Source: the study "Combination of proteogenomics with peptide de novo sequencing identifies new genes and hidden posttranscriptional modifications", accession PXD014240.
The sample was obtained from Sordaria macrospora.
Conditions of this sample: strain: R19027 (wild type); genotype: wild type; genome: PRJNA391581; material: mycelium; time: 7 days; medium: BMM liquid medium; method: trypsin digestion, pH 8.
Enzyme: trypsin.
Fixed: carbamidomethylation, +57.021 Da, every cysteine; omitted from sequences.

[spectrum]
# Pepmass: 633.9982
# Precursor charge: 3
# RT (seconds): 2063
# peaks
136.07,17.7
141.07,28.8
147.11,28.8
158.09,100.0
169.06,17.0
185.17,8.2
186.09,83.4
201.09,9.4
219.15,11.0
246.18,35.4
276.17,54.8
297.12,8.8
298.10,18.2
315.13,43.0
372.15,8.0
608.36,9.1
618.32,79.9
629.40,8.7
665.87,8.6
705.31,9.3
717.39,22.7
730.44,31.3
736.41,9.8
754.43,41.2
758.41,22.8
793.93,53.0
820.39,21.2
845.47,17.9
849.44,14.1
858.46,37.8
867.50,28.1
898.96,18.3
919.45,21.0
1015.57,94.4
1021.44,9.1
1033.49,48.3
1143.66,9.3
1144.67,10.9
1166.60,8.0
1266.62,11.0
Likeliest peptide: NAEANADAKGLDTGNLVVK
Match probability: 99%
Molecular formula: C79H134N24O30 | Theoretical neutral mass: 1898.9698 Da | Error: +1.6 ppm | Matched intensity: 46% | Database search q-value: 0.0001 | From protein: Large ribosomal subunit protein uL22 (SMACR_02562, A0A8S8ZDH9) | Species: Sordaria macrospora | Order not fixed by the main ion series: N1-A2, A4-K9, G10-L11, G14-V17
What each peak is:
y1 147.11
a2 158.09
b2-NH3 169.06
b2 186.09
int. AE 201.09
y2 246.18
b3-H2O 297.12
b3-NH3 298.10
b3 315.13
int. ANAD 372.15
y6 629.40
y7 730.44
y8 845.47
y17-NH3++ 849.44
y10 1015.57